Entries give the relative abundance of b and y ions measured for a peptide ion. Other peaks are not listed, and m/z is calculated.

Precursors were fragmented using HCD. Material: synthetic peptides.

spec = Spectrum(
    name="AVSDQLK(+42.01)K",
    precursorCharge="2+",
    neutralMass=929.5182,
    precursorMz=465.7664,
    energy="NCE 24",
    m_z=np.array([147.113, 171.113, 258.145, 317.218, 380.714, 430.248, 430.302, 558.361, 614.314, 673.388, 760.420, 784.420, 859.488]),
    intensity=np.array([6, 26, 3, 5, 8, 3, 4, 6, 4, 8, 100, 2, 2]),
    ann=["y1", "b2", "b3", "y2", "y6 2+", "y7 2+", "y3", "y4", "b6", "y5", "y6", "b7", "y7"]
)

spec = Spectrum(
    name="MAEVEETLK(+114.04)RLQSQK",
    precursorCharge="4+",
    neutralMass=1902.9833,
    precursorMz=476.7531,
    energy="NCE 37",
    m_z=np.array([138.089, 147.113, 203.085, 275.171, 332.127, 362.203, 380.227, 431.196, 472.250, 490.262, 501.296, 557.838, 560.238, 603.346, 608.362, 672.883, 737.405, 759.447, 786.939, 1001.585, 1114.669, 1215.717, 1344.759]),
    intensity=np.array([7, 91, 71, 20, 70, 88, 25, 15, 13, 23, 55, 63, 7, 22, 90, 96, 100, 47, 55, 40, 14, 20, 13]),
    ann=["y2 2+", "y1", "b2", "y2", "b3", "y3", "y6 2+", "b4", "b11 3+", "y4", "y7 2+", "y8 2+", "b5", "y5", "y9 2+", "y10 2+", "y11 2+", "y6", "y12 2+", "y7", "y8", "y9", "y10"]
)

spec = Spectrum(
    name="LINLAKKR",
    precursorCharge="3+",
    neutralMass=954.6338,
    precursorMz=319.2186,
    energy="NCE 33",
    m_z=np.array([175.119, 216.158, 251.677, 303.214, 308.219, 341.218, 365.240, 421.782, 431.309, 502.346, 615.430, 729.473]),
    intensity=np.array([100, 4, 6, 16, 5, 5, 16, 7, 31, 89, 39, 35]),
    ann=["y1", "y3 2+", "y4 2+", "y2", "y5 2+", "b3", "y6 2+", "y7 2+", "y3", "y4", "y5", "y6"]
)

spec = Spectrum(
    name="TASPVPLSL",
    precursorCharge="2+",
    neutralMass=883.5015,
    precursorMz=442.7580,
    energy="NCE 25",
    m_z=np.array([132.102, 173.092, 219.134, 260.124, 429.271, 456.245, 553.298, 666.382, 712.424, 753.414]),
    intensity=np.array([83, 24, 100, 9, 67, 56, 23, 30, 8, 23]),
    ann=["y1", "b2", "y2", "b3", "y4", "b5", "b6", "b7", "y7", "b8"]
)

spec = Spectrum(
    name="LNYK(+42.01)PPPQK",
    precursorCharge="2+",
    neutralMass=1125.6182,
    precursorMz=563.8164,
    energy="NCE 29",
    m_z=np.array([147.113, 228.134, 368.721, 372.224, 391.198, 450.253, 469.277, 507.274, 561.303, 566.330, 736.435, 899.499, 1013.541]),
    intensity=np.array([5, 21, 1, 9, 10, 6, 15, 2, 5, 100, 12, 12, 4]),
    ann=["y1", "b2", "y6 2+", "y3", "b3", "y7 2+", "y4", "y8 2+", "b4", "y5", "y6", "y7", "y8"]
)

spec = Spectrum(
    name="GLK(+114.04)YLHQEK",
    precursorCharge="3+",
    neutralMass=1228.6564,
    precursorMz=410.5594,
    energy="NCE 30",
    m_z=np.array([147.113, 171.113, 271.140, 276.155, 404.214, 409.214, 413.251, 530.283, 541.273, 542.283, 576.314, 586.825, 654.357, 817.420]),
    intensity=np.array([52, 44, 32, 17, 39, 50, 15, 35, 100, 26, 13, 10, 78, 73]),
    ann=["y1", "b2", "y4 2+", "y2", "y3", "y6 2+", "b3", "y7 2+", "y4", "b8 2+", "b4", "y8 2+", "y5", "y6"]
)

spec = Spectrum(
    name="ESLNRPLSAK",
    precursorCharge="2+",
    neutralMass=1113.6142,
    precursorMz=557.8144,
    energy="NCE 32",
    m_z=np.array([147.113, 217.082, 218.150, 305.182, 449.777, 493.293, 515.319, 600.310, 785.463, 810.447, 897.479, 898.547, 968.516, 985.579]),
    intensity=np.array([100, 8, 38, 26, 24, 40, 20, 18, 48, 27, 30, 30, 45, 24]),
    ann=["y1", "b2", "y2", "y3", "y8 2+", "y9 2+", "y5", "b5", "y7", "b7", "b8", "y8", "b9", "y9"]
)

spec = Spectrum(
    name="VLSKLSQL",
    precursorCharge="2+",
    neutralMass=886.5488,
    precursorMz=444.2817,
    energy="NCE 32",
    m_z=np.array([132.102, 213.160, 260.160, 347.193, 428.287, 460.277, 541.371, 588.372, 628.403, 675.404, 756.461, 788.488]),
    intensity=np.array([26, 27, 6, 9, 2, 8, 4, 10, 3, 100, 4, 31]),
    ann=["y1", "b2", "y2", "y3", "b4", "y4", "b5", "y5", "b6", "y6", "b7", "y7"]
)